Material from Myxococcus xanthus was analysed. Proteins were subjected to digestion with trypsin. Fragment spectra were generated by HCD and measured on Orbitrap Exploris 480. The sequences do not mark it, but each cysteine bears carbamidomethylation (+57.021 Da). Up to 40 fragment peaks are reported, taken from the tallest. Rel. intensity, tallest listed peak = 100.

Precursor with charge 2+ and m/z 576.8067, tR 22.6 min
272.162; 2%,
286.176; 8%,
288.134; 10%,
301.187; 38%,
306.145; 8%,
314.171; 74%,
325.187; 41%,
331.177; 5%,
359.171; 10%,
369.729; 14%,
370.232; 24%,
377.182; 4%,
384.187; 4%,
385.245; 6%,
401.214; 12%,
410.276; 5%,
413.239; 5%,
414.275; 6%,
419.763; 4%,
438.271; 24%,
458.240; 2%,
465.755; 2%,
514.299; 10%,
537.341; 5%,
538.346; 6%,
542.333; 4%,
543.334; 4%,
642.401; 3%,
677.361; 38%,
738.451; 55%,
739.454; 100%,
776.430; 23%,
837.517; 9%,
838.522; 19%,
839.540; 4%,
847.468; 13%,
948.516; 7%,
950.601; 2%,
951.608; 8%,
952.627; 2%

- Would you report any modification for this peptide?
  No, none.

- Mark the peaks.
  401.214 -> y3 | 514.299 -> y4 | 677.361 -> y5 | 776.430 -> y6 | 847.468 -> y7 | 948.516 -> y8 | 306.145 -> b3 | 377.182 -> b4 | 384.187 -> y3-NH3 | 465.755 -> y8-H2O(2+) | 288.134 -> b3-H2O | 359.171 -> b4-H2O | 458.240 -> b5-H2O | 272.162 -> int TAV

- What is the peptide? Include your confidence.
  GFTAVYIPER
Certainty: near certain
Other possibilities: -
Probable co-eluting peptide: AEIVPVQIPGK/2 at m/z 575.84, with 301.187 -> y3 | 314.171 -> b3 | 413.239 -> b4 | 542.333 -> y5 | 738.451 -> y7 | 837.517 -> y8 | 950.601 -> y9